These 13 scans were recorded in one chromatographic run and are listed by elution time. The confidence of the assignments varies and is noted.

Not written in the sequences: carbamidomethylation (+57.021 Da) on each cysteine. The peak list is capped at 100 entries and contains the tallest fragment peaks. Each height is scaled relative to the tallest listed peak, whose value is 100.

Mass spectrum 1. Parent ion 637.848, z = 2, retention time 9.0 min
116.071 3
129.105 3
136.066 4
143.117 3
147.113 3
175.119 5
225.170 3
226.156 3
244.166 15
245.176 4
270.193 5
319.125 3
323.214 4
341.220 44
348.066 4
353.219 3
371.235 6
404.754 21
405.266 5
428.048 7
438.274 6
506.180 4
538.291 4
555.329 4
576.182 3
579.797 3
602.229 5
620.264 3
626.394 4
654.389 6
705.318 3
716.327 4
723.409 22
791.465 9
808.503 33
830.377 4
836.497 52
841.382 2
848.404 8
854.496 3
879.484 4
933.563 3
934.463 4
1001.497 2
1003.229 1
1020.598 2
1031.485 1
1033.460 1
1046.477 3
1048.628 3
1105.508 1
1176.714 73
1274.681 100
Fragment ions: 147.113 (y1 +K) | 244.166 (y2 +P) | 341.220 (y3 +P) | 270.193 (b2 +RL) | 371.235 (b3 +T) | 555.329 (b5 +PS) | 654.389 (b6 +V) | 934.463 (b8 +S(+79.97)L) | 226.156 (y2-H2O) | 1020.598 (y10-H3PO4) | 538.291 (b5-NH3) | 723.409 (b7-H3PO4) | 836.497 (b8-H3PO4) | 933.563 (b9-H3PO4) | 1274.681 (prec)
Putative peptide: RLTPSVS(+79.97)LPPK
Chance of being right: 99%
Also possible: -
Matched intensity: 51%

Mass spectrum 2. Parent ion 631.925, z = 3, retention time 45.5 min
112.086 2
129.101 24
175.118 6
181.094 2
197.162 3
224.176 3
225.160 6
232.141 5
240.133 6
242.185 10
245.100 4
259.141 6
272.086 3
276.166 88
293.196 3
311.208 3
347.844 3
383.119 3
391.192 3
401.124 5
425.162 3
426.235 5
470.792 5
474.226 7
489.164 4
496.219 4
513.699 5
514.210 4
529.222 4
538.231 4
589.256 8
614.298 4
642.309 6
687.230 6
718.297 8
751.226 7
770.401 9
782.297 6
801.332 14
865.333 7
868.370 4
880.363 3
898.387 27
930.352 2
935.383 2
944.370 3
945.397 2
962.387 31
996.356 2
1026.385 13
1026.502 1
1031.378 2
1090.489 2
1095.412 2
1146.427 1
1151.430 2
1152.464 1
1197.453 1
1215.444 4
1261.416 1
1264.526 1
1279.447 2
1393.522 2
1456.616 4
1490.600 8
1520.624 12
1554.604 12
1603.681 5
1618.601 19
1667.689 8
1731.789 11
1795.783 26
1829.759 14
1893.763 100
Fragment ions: 175.118 (y1 +R) | 276.166 (y2 +T) | 391.192 (y3 +D) | 538.231 (y4 +M(+15.99)) | 782.297 (y6 +ED) | 1026.385 (y8 +PM(+15.99)) | 513.699 (y8++) | 242.185 (b2 +KL) | 868.370 (b7) | 1618.601 (b13) | 259.141 (y2-NH3) | 474.226 (y4-CH4SO) | 589.256 (y5-CH4SO) | 718.297 (y6-CH4SO) | 865.333 (y7-CH4SO) | 962.387 (y8-CH4SO) | 1554.604 (y13-H3PO4) | 1667.689 (y14-H3PO4) | 224.176 (b2-H2O) | 225.160 (b2-NH3) | 311.208 (b3-H3PO4) | 426.235 (b4-H3PO4) | 642.309 (b6-H3PO4) | 770.401 (b7-H3PO4) | 1520.624 (b13-H3PO4) | 1893.763 (prec) | 489.164 (int. PM(+15.99)ED) | 751.226 (int. PM(+15.99)EDM(+15.99)D) | 112.086 (immonium R-NH3)
Putative peptide: KLS(+79.97)DSEKPM(+15.99)EDM(+15.99)DTR
Chance of being right: 85%
Also possible: KLSDS(+79.97)EKPM(+15.99)EDM(+15.99)DTR (15%)
Positional isomers that this scan does not fully resolve.
Matched intensity: 63%

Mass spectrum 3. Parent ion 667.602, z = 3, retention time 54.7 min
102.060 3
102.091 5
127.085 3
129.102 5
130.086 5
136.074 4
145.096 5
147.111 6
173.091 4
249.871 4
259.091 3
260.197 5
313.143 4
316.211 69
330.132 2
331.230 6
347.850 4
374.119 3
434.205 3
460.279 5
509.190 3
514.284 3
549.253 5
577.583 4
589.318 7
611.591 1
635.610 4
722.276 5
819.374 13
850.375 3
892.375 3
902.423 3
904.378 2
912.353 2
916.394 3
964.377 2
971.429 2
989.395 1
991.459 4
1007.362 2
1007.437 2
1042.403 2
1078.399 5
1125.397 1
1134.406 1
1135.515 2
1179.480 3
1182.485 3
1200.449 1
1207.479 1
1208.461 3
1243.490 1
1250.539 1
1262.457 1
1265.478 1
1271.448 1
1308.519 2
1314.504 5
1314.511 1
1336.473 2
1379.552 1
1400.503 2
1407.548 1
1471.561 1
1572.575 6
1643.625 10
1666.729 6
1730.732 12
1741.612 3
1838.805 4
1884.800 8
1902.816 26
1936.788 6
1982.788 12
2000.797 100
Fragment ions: 147.111 (y1 +K) | 260.197 (y2 +L) | 331.230 (y3 +A) | 460.279 (y4 +E) | 589.318 (y5 +E) | 819.374 (y7 +DD) | 1182.485 (y10 +ESM(+15.99)) | 173.091 (b2 +AT) | 1741.612 (b15) | 129.102 (y1-H2O) | 130.086 (y1-NH3) | 1730.732 (y15-H3PO4) | 916.394 (y16-H3PO4++) | 850.375 (b8-H3PO4) | 509.190 (b9-H2O++) | 1314.504 (b12-H3PO4) | 722.276 (b13-H3PO4++) | 1572.575 (b14-H3PO4) | 1643.625 (b15-H3PO4) | 145.096 (a2) | 2000.797 (prec) | 330.132 (int. EEA) | 374.119 (int. DEE)
Putative peptide: ATAS(+79.97)HRDESM(+15.99)DDEEALK
Chance of being right: 90%
Also possible: ATASHRDES(+79.97)M(+15.99)DDEEALK (5%)
Positional isomers that this scan does not fully resolve.
Matched intensity: 48%

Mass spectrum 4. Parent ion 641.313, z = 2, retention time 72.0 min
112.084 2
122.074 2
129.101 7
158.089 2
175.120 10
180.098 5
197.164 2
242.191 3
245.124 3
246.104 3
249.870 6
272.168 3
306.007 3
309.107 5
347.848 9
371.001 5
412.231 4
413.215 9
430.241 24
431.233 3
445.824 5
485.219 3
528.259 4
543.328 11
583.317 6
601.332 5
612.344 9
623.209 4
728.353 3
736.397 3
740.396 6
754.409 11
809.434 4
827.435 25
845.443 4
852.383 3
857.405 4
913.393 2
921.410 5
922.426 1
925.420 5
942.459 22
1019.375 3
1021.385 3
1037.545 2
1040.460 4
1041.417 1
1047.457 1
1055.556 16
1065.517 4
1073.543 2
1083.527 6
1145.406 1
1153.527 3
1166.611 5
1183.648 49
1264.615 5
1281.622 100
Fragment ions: 175.120 (y1 +R) | 430.241 (y4 +PAS) | 543.328 (y5 +L) | 272.168 (y5++) | 925.420 (y8 +SQS(+79.97)) | 1040.460 (y9 +D) | 1153.527 (y10 +L) | 242.191 (b2 +KL) | 852.383 (b7) | 245.124 (y2-NH3) | 412.231 (y4-H2O) | 413.215 (y4-NH3) | 612.344 (y6-H3PO4) | 740.396 (y7-H3PO4) | 827.435 (y8-H3PO4) | 942.459 (y9-H3PO4) | 1055.556 (y10-H3PO4) | 754.409 (b7-H3PO4) | 1281.622 (prec)
Putative peptide: KLDSQS(+79.97)LPASR
Chance of being right: 95%
Also possible: -
Matched intensity: 59%

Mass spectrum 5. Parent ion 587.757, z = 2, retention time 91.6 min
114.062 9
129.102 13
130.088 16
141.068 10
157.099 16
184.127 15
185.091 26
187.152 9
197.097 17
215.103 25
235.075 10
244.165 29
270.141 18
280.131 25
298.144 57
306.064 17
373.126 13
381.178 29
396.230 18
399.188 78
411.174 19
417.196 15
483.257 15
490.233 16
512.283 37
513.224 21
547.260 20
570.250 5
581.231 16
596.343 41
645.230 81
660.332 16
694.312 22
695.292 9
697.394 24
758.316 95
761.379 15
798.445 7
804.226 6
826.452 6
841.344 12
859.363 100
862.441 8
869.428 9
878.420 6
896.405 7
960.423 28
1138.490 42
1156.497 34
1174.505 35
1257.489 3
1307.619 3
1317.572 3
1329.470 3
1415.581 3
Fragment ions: 244.165 (y2 +PK) | 645.230 (y5 +SM(+15.99)S(+79.97)) | 758.316 (y6 +L) | 859.363 (y7 +T) | 960.423 (y8 +T) | 215.103 (b2 +(+42.01)-AT) | 417.196 (b4 +TT) | 129.102 (y1-H2O) | 130.088 (y1-NH3) | 547.260 (y5-H3PO4) | 581.231 (y5-CH4SO) | 660.332 (y6-H3PO4) | 761.379 (y7-H3PO4) | 841.344 (y7-H2O) | 862.441 (y8-H3PO4) | 298.144 (b3-H2O) | 399.188 (b4-H2O) | 1174.505 (prec) | 235.075 (int. SM(+15.99))
Putative peptide: (+42.01)-ATTTLSM(+15.99)S(+79.97)PK
Chance of being right: 95%
Also possible: -
Matched intensity: 54%

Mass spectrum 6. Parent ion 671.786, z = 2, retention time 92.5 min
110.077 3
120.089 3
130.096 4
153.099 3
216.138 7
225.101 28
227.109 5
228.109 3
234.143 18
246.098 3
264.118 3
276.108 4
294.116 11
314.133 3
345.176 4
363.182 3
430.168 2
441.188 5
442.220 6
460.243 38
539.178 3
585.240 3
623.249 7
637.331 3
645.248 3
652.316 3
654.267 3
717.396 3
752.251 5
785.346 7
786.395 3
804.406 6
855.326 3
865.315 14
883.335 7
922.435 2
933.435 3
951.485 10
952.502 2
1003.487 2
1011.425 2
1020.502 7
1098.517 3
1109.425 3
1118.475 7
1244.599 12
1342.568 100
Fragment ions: 234.143 (y2 +SK) | 363.182 (y3 +E) | 460.243 (y4 +P) | 804.406 (y8) | 951.485 (y9 +F) | 1118.475 (y10 +S(+79.97)) | 225.101 (b2 +SH) | 883.335 (b8) | 1109.425 (b10 +PE) | 216.138 (y2-H2O) | 345.176 (y3-H2O) | 786.395 (y8-H2O) | 1020.502 (y10-H3PO4) | 294.116 (b3-H3PO4) | 441.188 (b4-H3PO4) | 585.240 (b6-H3PO4) | 752.251 (b7-H2O) | 785.346 (b8-H3PO4) | 865.315 (b8-H2O) | 1342.568 (prec) | 314.133 (int. PES)
Putative peptide: SHS(+79.97)FSGSIPESK
Chance of being right: 99%
Also possible: -
Matched intensity: 76%

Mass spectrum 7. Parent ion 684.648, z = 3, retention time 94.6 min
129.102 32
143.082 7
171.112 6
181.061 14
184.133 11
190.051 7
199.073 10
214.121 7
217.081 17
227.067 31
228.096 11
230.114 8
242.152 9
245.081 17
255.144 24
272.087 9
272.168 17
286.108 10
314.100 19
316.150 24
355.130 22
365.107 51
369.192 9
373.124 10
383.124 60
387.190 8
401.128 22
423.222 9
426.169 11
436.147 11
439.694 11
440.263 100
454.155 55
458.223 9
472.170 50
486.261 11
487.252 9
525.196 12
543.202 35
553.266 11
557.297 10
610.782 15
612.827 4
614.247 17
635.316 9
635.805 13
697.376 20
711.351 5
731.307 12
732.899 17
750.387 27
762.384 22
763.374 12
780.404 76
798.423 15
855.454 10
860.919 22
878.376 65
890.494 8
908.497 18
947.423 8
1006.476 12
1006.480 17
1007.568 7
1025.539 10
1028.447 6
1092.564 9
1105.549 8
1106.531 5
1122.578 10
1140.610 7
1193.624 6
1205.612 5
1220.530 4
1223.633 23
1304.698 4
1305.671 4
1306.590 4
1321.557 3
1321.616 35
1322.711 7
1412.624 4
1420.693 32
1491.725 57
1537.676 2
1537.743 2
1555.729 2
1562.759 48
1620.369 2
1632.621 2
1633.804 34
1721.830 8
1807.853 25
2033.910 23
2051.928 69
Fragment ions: 272.168 (y2 +PR) | 440.263 (y4 +PA) | 878.376 (y8) | 439.694 (y8++) | 1006.476 (y9 +K) | 1105.549 (y10 +V) | 553.266 (y10++) | 610.782 (y11++ +D) | 1321.616 (y12 +T) | 1420.693 (y13 +V) | 1491.725 (y14 +A) | 1562.759 (y15 +A) | 1633.804 (y16 +A) | 860.919 (y17++ +S) | 1807.853 (y18 +S) | 245.081 (b2 +ED) | 731.307 (b8) | 255.144 (y2-NH3) | 780.404 (y8-H3PO4) | 908.497 (y9-H3PO4) | 1007.568 (y10-H3PO4) | 1122.578 (y11-H3PO4) | 1223.633 (y12-H3PO4) | 1322.711 (y13-H3PO4) | 697.376 (y14-H3PO4++) | 732.899 (y15-H3PO4++) | 855.454 (y18-H3PO4++) | 227.067 (b2-H2O) | 314.100 (b3-H2O) | 401.128 (b4-H2O) | 472.170 (b5-H2O) | 543.202 (b6-H2O) | 614.247 (b7-H2O) | 1028.447 (b11-H2O) | 217.081 (a2) | 2051.928 (prec) | 143.082 (int. AA) | 171.112 (int. AV) | 214.121 (int. AAA) | 230.114 (int. SAA) | 242.152 (int. AAV) | 316.150 (int. VTD) | 387.190 (int. AVTD)
Putative peptide: EDSSAAAVTDVKPSSS(+79.97)PAPR
Chance of being right: 45%
Also possible: EDSSAAAVTDVKPSS(+79.97)SPAPR (35%); EDSSAAAVTDVKPS(+79.97)SSPAPR (20%)
Positional isomers that this scan does not fully resolve.

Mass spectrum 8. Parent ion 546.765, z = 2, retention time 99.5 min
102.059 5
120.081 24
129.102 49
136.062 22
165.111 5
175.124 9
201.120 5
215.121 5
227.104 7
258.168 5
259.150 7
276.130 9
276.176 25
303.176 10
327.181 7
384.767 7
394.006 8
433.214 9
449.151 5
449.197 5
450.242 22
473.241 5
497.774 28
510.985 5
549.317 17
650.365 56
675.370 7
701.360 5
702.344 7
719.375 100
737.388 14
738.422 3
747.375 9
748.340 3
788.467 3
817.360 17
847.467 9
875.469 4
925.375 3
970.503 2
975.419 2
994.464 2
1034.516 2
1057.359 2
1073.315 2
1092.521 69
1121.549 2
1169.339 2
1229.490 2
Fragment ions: 303.176 (y2 +QR) | 450.242 (y3 +F) | 549.317 (y4 +V) | 650.365 (y5 +T) | 817.360 (y6 +S(+79.97)) | 276.176 (b2 +FK) | 433.214 (y3-NH3) | 719.375 (y6-H3PO4) | 847.467 (y7-H3PO4) | 497.774 (prec-H3PO4++) | 1092.521 (prec) | 120.081 (immonium F)
Putative peptide: FKS(+79.97)TVFQR
Chance of being right: 98%
Also possible: -
Matched intensity: 61%

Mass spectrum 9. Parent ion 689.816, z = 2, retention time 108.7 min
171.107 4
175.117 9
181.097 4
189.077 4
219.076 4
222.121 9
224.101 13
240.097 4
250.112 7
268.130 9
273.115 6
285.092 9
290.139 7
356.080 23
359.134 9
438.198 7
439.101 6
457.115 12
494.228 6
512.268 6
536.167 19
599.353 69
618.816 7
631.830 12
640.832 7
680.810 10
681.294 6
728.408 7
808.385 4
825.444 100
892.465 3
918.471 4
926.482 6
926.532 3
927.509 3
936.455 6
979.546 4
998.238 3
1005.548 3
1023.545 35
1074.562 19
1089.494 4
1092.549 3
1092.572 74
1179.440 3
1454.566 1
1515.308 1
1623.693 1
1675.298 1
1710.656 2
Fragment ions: 175.117 (y1 +R) | 599.353 (y5) | 728.408 (y6 +E) | 825.444 (y7 +P) | 926.482 (y8 +T) | 1023.545 (y9 +P) | 512.268 (y9++) | 356.080 (b3 +STS(+79.97)) | 1089.494 (b10) | 273.115 (y2-NH3) | 1005.548 (y9-H2O) | 1092.572 (y10-H3PO4) | 536.167 (b5-H2O) | 640.832 (prec-H3PO4++) | 680.810 (prec-H2O++) | 681.294 (prec-NH3++)
Putative peptide: STS(+79.97)PTPEPLVDR
Chance of being right: 70%
Also possible: S(+79.97)TSPTPEPLVDR (15%); ST(+79.97)SPTPEPLVDR (10%)
Positional isomers that this scan does not fully resolve.

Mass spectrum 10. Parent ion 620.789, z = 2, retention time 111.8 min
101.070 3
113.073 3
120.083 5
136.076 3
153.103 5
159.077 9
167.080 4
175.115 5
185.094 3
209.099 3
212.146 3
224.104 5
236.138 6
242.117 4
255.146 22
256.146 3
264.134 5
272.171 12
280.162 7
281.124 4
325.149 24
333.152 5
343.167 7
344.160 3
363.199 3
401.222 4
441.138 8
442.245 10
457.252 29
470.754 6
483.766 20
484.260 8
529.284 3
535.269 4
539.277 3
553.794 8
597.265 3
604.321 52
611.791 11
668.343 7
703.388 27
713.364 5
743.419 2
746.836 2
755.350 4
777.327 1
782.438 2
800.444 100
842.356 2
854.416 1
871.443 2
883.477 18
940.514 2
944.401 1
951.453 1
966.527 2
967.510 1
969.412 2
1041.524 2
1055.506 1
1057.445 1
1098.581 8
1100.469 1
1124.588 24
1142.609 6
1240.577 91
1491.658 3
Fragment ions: 272.171 (y2 +PR) | 457.252 (y4 +GQ) | 604.321 (y5 +F) | 703.388 (y6 +V) | 800.444 (y7 +P) | 159.077 (b2 +TG) | 441.138 (b4 +TT(+79.97)) | 969.412 (b9) | 255.146 (y2-NH3) | 883.477 (y8-H3PO4) | 442.245 (y8-H3PO4++) | 242.117 (b3-H2O) | 343.167 (b4-H3PO4) | 539.277 (b6-H3PO4) | 871.443 (b9-H3PO4) | 611.791 (prec-H2O++) | 1240.577 (prec) | 101.070 (immonium Q) | 120.083 (immonium F)
Putative peptide: TGTT(+79.97)PVFGQPR
Chance of being right: 99%
Also possible: -
Matched intensity: 64%

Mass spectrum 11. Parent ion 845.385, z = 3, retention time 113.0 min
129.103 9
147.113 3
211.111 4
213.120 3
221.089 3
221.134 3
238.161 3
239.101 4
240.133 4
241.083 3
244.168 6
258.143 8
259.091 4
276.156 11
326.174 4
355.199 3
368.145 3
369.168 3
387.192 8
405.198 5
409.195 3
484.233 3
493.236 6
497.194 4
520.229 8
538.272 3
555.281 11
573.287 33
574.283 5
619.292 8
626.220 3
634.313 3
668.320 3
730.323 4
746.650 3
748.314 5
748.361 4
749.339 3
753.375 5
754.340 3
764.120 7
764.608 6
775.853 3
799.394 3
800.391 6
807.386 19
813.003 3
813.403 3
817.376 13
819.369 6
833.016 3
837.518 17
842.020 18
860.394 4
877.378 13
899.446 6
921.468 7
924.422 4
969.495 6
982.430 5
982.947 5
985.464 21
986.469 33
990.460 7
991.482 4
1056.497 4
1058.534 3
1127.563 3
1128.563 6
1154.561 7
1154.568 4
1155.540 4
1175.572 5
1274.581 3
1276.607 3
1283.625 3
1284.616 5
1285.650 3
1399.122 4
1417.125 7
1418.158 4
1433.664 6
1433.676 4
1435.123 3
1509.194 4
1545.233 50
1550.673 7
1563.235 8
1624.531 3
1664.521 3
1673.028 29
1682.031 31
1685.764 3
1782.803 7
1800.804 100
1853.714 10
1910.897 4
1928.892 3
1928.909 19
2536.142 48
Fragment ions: 147.113 (y1 +K) | 244.168 (y2 +P) | 817.376 (y7) | 409.195 (y7++) | 985.464 (y9 +PA) | 493.236 (y9++) | 1056.497 (y10 +A) | 258.143 (b2 +KE) | 387.192 (b3 +E) | 573.287 (b5 +SV) | 799.394 (b7 +PE) | 969.495 (b9 +VA) | 1127.563 (b11 +SA) | 129.103 (y1-H2O) | 355.199 (y3-H2O) | 484.233 (y4-H2O) | 753.375 (y7-CH4SO) | 921.468 (y9-CH4SO) | 1800.804 (y18-CH4SO) | 240.133 (b2-H2O) | 555.281 (b5-H2O) | 1283.625 (b13-H3PO4)
Putative peptide: KEESVPEVASASS(+79.97)PAPAPM(+15.99)AEEPK
Chance of being right: 70%
Also possible: KEESVPEVASAS(+79.97)SPAPAPM(+15.99)AEEPK (25%)
Positional isomers that this scan does not fully resolve.

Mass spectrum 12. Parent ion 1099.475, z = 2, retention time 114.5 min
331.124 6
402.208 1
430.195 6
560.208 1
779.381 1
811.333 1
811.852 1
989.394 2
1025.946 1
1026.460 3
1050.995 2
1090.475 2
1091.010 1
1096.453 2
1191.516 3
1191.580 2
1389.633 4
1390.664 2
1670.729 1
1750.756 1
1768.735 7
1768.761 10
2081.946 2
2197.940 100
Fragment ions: 779.381 (y7) | 1191.516 (y11) | 1389.633 (y13 +PT) | 1768.761 (y16 +PTT(+79.97)) | 331.124 (b3 +SEN) | 430.195 (b4 +V) | 1025.946 (b19++) | 1750.756 (y16-H2O) | 989.394 (b9-H2O) | 1090.475 (prec-H2O++) | 2197.940 (prec)
Putative peptide: SENVPTT(+79.97)PTPDAESETSKVE
Chance of being right: 75%
Also possible: SENVPT(+79.97)TPTPDAESETSKVE (10%)
Positional isomers that this scan does not fully resolve.

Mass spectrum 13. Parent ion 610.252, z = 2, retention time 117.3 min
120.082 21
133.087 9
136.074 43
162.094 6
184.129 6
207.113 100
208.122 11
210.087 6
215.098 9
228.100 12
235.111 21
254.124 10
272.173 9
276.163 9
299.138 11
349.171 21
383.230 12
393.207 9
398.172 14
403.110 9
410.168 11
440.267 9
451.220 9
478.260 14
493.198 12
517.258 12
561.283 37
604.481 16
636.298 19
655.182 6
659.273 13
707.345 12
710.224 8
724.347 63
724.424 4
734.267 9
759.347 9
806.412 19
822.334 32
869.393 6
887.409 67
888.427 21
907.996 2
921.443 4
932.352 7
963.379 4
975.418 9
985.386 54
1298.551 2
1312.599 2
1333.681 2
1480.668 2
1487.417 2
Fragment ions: 478.260 (y4) | 659.273 (y5 +T(+79.97)) | 822.334 (y6 +Y) | 985.386 (y7 +Y) | 493.198 (y7++) | 235.111 (b2 +SF) | 398.172 (b3 +Y) | 561.283 (y5-H3PO4) | 724.347 (y6-H3PO4) | 887.409 (y7-H3PO4) | 975.418 (b8-H3PO4) | 207.113 (a2) | 120.082 (immonium F) | 136.074 (immonium Y)
Putative peptide: SFYYT(+79.97)TTEK
Chance of being right: 70%
Also possible: SFYYTTT(+79.97)EK (15%); SFYYTT(+79.97)TEK (10%)
Positional isomers that this scan does not fully resolve.

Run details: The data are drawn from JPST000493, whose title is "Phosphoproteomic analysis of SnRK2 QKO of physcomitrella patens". The protease used was trypsin. The spectra were recorded on TripleTOF 5600.